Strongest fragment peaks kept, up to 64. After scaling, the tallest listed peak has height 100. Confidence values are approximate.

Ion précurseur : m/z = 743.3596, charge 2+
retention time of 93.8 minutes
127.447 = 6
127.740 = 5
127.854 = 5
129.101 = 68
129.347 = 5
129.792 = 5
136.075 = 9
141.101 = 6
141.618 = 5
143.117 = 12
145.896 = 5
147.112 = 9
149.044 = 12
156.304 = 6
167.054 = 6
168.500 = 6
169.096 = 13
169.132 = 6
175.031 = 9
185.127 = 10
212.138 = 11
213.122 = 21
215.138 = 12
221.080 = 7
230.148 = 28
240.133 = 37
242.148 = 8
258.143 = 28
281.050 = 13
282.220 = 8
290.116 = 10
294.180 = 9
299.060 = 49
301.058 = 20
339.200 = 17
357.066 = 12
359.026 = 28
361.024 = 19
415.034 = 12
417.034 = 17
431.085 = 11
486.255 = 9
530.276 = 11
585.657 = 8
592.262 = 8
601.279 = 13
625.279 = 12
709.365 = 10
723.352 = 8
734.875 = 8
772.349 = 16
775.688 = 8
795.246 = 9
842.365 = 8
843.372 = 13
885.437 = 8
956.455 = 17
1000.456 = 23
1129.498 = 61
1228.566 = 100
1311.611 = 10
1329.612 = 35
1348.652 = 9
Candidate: [+57.0215]-VTVEDLFSEDFK - 85%
Error: +0.8 ppm | Intensity explained: 49% | Bonds covered: 9 of 11 | Protein: A-type potassium channel modulatory protein DPP6 (DPP6, P42658) | Position in protein: 131-142 | Neutral mass: 1484.705 Da
Matched peaks: 129.101: a1; 147.112: y1; 230.148: a2; 240.133: b2-H2O; 258.143: b2; 294.180: y2; 339.200: b3-H2O; 486.255: b4; 601.279: b5; 625.279: y5; 772.349: y6; 885.437: y7; 1000.456: y8; 1129.498: y9; 1228.566: y10; 1311.611: y11-H2O; 1329.612: y11

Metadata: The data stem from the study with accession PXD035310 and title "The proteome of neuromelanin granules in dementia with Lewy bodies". Species: Homo sapiens. The enzyme used for digestion was trypsin. Measured on Orbitrap Fusion Lumos (HCD).